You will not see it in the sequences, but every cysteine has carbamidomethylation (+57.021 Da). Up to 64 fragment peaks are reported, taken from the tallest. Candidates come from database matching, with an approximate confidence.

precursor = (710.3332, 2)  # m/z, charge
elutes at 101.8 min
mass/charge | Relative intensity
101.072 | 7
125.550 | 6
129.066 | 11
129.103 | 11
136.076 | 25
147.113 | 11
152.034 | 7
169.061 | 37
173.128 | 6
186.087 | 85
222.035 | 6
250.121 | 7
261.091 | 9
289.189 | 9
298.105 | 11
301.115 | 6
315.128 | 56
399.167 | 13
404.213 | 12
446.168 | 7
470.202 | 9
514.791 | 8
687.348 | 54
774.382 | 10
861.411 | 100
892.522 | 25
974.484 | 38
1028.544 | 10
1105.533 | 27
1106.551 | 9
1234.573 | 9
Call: GQEMISSPWDAAK [99%]
Mods: none
Elemental formula: C61H94N16O21S
Mass error: +1.3 ppm
Precursor neutral mass: 1418.652 Da
Order not fixed by the main ion series: G1-Q2, P8-W9
Matched peaks: 147.113 is y1 | 289.189 is y3 | 404.213 is y4 | 687.348 is y6 | 774.382 is y7 | 861.411 is y8 | 974.484 is y9 | 1105.533 is y10 | 1234.573 is y11 | 186.087 is b2 | 315.128 is b3 | 446.168 is b4 | 129.103 is y1-H2O | 169.061 is b2-NH3 | 298.105 is b3-NH3 | 261.091 is internal EM | 399.167 is internal PWD | 470.202 is internal PWDA | 101.072 is imm. Q

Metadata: The enzyme used for digestion was trypsin. For these measurements the instrument was Q Exactive.